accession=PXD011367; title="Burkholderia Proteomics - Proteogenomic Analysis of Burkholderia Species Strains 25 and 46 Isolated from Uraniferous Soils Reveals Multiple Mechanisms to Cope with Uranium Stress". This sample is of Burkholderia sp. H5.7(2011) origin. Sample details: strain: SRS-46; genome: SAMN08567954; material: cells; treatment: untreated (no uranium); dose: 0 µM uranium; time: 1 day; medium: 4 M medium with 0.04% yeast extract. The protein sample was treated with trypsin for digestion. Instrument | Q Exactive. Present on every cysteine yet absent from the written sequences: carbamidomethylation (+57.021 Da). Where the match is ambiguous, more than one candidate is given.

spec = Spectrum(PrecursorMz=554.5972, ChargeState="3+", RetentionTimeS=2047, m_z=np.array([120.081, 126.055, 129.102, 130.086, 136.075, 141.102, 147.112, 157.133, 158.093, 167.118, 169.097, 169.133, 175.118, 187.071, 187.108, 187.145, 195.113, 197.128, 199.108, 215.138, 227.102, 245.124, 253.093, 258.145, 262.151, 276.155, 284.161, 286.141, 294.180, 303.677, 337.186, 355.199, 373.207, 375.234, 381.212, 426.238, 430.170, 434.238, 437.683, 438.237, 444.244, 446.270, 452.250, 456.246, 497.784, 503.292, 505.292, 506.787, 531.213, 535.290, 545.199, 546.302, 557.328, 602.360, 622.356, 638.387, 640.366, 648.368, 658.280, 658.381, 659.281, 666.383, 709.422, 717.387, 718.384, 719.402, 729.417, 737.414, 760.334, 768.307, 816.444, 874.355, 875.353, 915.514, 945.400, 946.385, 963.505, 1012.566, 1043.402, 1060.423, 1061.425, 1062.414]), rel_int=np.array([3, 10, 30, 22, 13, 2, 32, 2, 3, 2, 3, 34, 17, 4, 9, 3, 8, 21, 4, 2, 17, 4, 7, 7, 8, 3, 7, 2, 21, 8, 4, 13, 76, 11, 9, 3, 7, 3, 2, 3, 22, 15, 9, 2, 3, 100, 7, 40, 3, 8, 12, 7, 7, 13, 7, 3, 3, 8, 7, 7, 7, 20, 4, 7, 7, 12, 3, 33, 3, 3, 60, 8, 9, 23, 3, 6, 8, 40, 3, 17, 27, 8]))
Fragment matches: {"136.075": "imm. Y", "158.093": "y1-NH3", "175.118": "y1", "245.124": "y2-NH3", "262.151": "y2", "286.141": "int. ADV", "375.234": "y3", "430.170": "b3", "437.683": "b7++", "446.270": "y4", "503.292": "y5", "545.199": "b4", "602.360": "y6", "658.280": "b5", "717.387": "y7", "874.355": "b7", "945.400": "b8", "1060.423": "b9"}
Match: YEHDLTDADVGALSR 0.99
Calculated mass: 1660.7693 Da
Backbone bonds with an ion: 11 of 14
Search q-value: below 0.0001
Precursor neutral mass: 1660.770 Da